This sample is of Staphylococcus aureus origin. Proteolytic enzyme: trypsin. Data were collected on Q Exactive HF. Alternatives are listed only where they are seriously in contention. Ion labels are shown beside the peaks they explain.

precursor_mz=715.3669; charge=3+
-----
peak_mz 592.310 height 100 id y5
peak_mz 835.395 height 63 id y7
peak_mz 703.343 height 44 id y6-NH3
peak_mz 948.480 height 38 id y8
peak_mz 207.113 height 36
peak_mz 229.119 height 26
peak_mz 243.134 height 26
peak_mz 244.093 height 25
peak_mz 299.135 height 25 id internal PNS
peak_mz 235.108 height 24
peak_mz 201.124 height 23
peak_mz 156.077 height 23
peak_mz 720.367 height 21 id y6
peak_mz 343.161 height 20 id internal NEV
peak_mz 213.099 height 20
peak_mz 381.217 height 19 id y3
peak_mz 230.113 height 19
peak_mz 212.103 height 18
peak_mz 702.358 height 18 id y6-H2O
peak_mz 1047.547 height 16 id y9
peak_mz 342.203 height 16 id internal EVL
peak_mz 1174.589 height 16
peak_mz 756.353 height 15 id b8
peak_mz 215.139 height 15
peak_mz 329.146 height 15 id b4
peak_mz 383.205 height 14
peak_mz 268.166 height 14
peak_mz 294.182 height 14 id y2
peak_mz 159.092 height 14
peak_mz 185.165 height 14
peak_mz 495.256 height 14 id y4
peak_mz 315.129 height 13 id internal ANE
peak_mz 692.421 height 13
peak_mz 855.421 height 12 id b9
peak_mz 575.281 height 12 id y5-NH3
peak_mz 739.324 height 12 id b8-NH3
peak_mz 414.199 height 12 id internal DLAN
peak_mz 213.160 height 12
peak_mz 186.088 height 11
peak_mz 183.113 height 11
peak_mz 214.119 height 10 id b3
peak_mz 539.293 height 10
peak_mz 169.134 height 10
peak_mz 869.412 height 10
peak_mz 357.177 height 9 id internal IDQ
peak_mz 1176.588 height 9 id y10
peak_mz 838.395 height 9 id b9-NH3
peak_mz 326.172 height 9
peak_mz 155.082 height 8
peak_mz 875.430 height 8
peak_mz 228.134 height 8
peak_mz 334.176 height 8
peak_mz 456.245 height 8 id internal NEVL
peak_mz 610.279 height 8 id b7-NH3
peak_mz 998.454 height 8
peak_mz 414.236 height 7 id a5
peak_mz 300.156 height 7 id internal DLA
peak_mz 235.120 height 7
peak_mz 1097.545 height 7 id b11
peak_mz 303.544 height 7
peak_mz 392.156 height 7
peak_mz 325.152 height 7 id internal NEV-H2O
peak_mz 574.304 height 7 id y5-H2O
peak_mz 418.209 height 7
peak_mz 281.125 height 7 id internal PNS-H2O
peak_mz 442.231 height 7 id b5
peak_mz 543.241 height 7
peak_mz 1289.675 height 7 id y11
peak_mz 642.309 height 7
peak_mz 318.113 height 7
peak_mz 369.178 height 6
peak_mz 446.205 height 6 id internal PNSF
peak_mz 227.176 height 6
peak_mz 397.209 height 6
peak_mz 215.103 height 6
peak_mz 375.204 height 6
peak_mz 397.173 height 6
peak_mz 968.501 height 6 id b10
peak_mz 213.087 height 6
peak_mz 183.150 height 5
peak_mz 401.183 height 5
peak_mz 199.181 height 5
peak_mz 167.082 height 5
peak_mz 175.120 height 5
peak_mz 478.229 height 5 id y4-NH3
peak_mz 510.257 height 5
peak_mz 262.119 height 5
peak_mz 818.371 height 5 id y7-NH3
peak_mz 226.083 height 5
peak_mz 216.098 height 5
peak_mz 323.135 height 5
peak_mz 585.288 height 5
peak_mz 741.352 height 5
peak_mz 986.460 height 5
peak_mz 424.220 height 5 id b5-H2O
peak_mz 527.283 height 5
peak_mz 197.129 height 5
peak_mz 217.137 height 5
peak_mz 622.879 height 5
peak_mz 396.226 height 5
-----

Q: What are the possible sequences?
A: GGVDLANEVLEVIDQPNSFK
Certainty: confident

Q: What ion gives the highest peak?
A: The peak at m/z 592.310 comes from y5, that is, the last 5 residues (PNSFK), charge 1+.

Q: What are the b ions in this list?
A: b3, b4, b5, b8, b9, b10 and b11.

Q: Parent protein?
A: Formate--tetrahydrofolate ligase (fhs, Q99TD2), residues 415 to 434.